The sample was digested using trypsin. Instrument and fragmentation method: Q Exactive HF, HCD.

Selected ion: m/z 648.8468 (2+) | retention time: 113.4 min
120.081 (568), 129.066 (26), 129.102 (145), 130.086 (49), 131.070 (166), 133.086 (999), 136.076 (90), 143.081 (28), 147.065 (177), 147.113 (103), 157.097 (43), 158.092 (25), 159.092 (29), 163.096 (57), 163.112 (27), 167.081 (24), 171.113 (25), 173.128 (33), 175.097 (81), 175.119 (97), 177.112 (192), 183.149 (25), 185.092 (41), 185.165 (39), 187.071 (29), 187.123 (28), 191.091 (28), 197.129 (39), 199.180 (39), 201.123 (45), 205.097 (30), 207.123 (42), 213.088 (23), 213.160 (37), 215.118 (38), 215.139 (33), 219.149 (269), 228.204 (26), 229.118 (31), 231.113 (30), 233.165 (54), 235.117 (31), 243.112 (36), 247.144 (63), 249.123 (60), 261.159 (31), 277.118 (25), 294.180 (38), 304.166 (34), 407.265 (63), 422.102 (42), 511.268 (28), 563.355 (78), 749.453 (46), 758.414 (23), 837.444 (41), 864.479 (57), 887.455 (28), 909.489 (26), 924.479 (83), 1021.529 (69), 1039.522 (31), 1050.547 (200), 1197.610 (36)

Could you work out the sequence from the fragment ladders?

The precursor appears at m/z 648.8468 with charge 2+; its neutral mass is 1295.679 Da.

y series read C-terminus first; origin at water plus a proton (19.018):
y1 147.113: +128.095 = K
y2 294.180: +147.067 = F
y3 407.265: +113.085 = L/I
y? 563.355: +156.090 = perhaps R, or G + V (order unknown)
y? 749.453: +186.098 = perhaps W, or S + V (order unknown)
y? 864.479: +115.026 = D
y? 1050.547: +186.068 = perhaps W, or A + D, or E + G (order unknown)
y? 1197.610: +147.063 = F
Spacing between the final y ion and MH+: 99.08 = V

Reading from the N-terminal end, the b series starts at a proton (1.007):
b2 247.144: +246.137 = perhaps F + V (order unknown)
b3 304.166: +57.022 = G

Joining the ladders at b 304.166 and y 864.479: 129.05 = E

Together the steps give VFGED<186.098><156.090>LFK, with each open stretch written as its mass. Any L could be I.

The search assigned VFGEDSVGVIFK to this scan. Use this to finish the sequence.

186.098 = SV (calculated 186.100)
156.090 = GV (calculated 156.090)
Peptide mass: 1295.676 Da (calculated).

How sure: 99%
Peaks accounted for: 120.08 = immonium F, 129.10 = y1-H2O, 130.09 = y1-NH3, 147.11 = y1, 219.15 = a2, 247.14 = b2, 294.18 = y2, 304.17 = b3, 407.27 = y3, 563.36 = y5, 749.45 = y7, 864.48 = y8, 1050.55 = y10, 1197.61 = y11